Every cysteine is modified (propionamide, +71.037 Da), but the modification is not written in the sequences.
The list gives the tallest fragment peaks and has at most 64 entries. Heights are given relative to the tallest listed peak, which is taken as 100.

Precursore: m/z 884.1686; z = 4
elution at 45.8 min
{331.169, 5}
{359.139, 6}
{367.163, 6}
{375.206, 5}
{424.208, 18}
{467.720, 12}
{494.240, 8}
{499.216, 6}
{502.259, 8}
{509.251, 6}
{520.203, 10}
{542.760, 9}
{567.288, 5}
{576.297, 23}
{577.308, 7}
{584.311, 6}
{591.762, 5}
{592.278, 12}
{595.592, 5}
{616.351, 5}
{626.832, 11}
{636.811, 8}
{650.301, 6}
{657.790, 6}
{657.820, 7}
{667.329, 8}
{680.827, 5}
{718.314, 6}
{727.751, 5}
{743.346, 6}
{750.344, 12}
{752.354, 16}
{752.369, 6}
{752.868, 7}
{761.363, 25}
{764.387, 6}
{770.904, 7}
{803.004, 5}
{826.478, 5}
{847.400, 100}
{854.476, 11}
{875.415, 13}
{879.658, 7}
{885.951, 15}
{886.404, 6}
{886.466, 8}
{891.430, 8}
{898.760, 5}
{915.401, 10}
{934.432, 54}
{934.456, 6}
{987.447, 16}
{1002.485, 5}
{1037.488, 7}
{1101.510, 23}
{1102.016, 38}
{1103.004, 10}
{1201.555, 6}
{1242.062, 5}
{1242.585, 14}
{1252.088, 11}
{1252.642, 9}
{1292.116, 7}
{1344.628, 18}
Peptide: YRPENTPEPVSTSVSHYGAEPTTVSPCPSSSAK (fairly high)
Modified residues: only the fixed ones
Monoisotopic mass: 3532.6416 Da
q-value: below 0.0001
From protein: Tyrosine-protein kinase Yes (YES1, P07947)
Species: Homo sapiens
Order taken from the database: Y1-T6, P7-E8, V10-H16, Y17-E20, P21-V24, P28-K33
Interpreted peaks:
{331.169, 5} ?
{359.139, 6} int SPC
{367.163, 6} y7-NH3(2+)
{375.206, 5} ?
{424.208, 18} y8(2+)
{467.720, 12} y9(2+)
{494.240, 8} b8(2+)
{499.216, 6} ?
{502.259, 8} ?
{509.251, 6} ?
{520.203, 10} ?
{542.760, 9} b9(2+)
{567.288, 5} ?
{576.297, 23} y6
{577.308, 7} ?
{584.311, 6} ?
{591.762, 5} ?
{592.278, 12} ?
{595.592, 5} ?
{616.351, 5} ?
{626.832, 11} ?
{636.811, 8} ?
{650.301, 6} ?
{657.790, 6} ?
{657.820, 7} y13-H2O(2+)
{667.329, 8} ?
{680.827, 5} ?
{718.314, 6} ?
{727.751, 5} ?
{743.346, 6} b6-H2O
{750.344, 12} y7
{752.354, 16} ?
{752.369, 6} ?
{752.868, 7} ?
{761.363, 25} b6
{764.387, 6} ?
{770.904, 7} ?
{803.004, 5} ?
{826.478, 5} ?
{847.400, 100} y8
{854.476, 11} ?
{875.415, 13} ?
{879.658, 7} parent-H2O(4+)
{885.951, 15} ?
{886.404, 6} ?
{886.466, 8} ?
{891.430, 8} b16(2+)
{898.760, 5} ?
{915.401, 10} ?
{934.432, 54} y9
{934.456, 6} ?
{987.447, 16} b8
{1002.485, 5} ?
{1037.488, 7} ?
{1101.510, 23} b20(2+)
{1102.016, 38} b20(2+) iso1
{1103.004, 10} ?
{1201.555, 6} ?
{1242.062, 5} b23-H2O(2+)
{1242.585, 14} b23-NH3(2+)
{1252.088, 11} ?
{1252.642, 9} ?
{1292.116, 7} b24-NH3(2+)
{1344.628, 18} ?

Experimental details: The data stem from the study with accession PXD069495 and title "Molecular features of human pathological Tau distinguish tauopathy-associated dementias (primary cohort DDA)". Organism: Homo sapiens. Sample details: material: cerebral cortex; clinical group: chronic traumatic encephalopathy; extract: sarkosyl-insoluble fraction. The sample was digested using trypsin. These spectra were measured on timsTOF Pro.